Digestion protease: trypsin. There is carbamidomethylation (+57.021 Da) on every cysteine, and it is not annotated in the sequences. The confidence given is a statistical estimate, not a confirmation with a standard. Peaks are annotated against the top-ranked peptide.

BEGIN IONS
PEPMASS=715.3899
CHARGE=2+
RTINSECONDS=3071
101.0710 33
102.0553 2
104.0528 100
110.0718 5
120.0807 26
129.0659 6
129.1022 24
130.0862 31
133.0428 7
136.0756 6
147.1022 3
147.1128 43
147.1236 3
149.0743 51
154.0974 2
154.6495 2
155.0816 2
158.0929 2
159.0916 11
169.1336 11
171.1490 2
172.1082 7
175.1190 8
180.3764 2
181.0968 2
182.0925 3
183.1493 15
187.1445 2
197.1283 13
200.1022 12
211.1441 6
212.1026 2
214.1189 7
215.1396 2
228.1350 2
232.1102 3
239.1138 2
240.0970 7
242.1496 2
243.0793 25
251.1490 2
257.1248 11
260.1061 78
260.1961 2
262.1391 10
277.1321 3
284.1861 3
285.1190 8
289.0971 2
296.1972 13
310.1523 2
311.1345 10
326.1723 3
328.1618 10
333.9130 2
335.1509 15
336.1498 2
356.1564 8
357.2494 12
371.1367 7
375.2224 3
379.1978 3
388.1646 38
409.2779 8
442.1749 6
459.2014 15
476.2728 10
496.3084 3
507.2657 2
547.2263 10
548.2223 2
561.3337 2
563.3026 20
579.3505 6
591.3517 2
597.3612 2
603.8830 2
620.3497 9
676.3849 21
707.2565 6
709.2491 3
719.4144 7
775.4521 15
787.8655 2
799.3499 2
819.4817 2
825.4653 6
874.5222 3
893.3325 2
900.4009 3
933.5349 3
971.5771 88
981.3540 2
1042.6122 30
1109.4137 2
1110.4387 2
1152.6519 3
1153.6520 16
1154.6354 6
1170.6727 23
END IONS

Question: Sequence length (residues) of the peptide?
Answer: Its length is 13 residues.

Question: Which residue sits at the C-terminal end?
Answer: It is lysine (K).

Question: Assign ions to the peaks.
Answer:
m/z 101.07: imm(Q)
m/z 104.05: imm(M)
m/z 129.10: y1-H2O
m/z 130.09: y1-NH3
m/z 147.11: y1
m/z 169.13: internal PV-CO
m/z 172.11: internal QA-CO
m/z 187.14: internal TL-CO
m/z 197.13: internal PV
m/z 200.10: internal QA
m/z 215.14: internal TL
m/z 232.11: a2
m/z 243.08: b2-NH3
m/z 257.12: internal QQ
m/z 260.11: b2
m/z 262.14: y2
m/z 296.20: internal PVV
m/z 328.16: internal QQA
m/z 371.14: b3-NH3
m/z 375.22: y3
m/z 388.16: b3
m/z 409.28: internal PVVL
m/z 442.17: b4-NH3
m/z 459.20: b4
m/z 476.27: y4
m/z 496.31: internal PVVLS
m/z 563.30: y5
m/z 597.36: internal PVVLST
m/z 676.38: y6
m/z 775.45: y7
m/z 874.52: y8
m/z 971.58: y9
m/z 1042.61: y10
m/z 1152.65: y11-H2O
m/z 1153.65: y11-NH3
m/z 1170.67: y11

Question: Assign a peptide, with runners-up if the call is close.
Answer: MQQAPVVLSTLDK
Match confidence: high, 99%